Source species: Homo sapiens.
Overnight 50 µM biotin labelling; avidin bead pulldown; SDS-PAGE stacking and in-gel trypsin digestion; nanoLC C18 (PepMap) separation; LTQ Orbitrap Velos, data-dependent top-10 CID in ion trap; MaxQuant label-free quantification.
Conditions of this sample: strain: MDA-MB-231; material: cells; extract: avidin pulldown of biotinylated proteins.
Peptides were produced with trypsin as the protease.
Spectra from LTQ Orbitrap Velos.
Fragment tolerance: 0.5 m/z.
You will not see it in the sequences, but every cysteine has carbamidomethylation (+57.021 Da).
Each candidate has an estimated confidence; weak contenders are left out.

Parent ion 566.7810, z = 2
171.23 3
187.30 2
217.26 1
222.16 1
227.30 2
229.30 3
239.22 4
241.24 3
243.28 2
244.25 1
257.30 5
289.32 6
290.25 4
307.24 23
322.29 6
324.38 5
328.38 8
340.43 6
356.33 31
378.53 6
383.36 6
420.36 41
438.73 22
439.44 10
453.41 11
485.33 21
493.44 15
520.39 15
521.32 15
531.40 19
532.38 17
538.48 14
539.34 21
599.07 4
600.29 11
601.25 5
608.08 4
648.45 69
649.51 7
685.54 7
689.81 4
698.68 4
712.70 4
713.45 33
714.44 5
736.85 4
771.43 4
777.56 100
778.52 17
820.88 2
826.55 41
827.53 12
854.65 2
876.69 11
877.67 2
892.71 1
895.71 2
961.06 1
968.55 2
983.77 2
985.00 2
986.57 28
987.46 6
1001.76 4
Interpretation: (+27.99)-IDVEDILCK - 90%
PTMs: formylation on the N-terminus | Theoretical neutral mass: 1131.5482 Da | Intensity explained: 70% | Bond coverage: 7 of 8 | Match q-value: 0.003 | Species: Homo sapiens | Residues whose order the peaks leave open: I1-D2
Peak labels: 307.24 = y2, 420.36 = y3, 648.45 = y5, 777.56 = y6, 876.69 = y7, 438.73 = y7^2, 257.30 = b2, 356.33 = b3, 485.33 = b4, 600.29 = b5, 713.45 = b6, 826.55 = b7, 986.57 = b8, 289.32 = y2-18, 239.22 = b2-18, 968.55 = b8-18, 229.30 = a2, 328.38 = a3, 685.54 = a6, 601.25 = b5 13C, 649.51 = y5 13C, 714.44 = b6 13C, 778.52 = y6 13C, 827.53 = b7 13C, 877.67 = y7 13C, 987.46 = b8 13C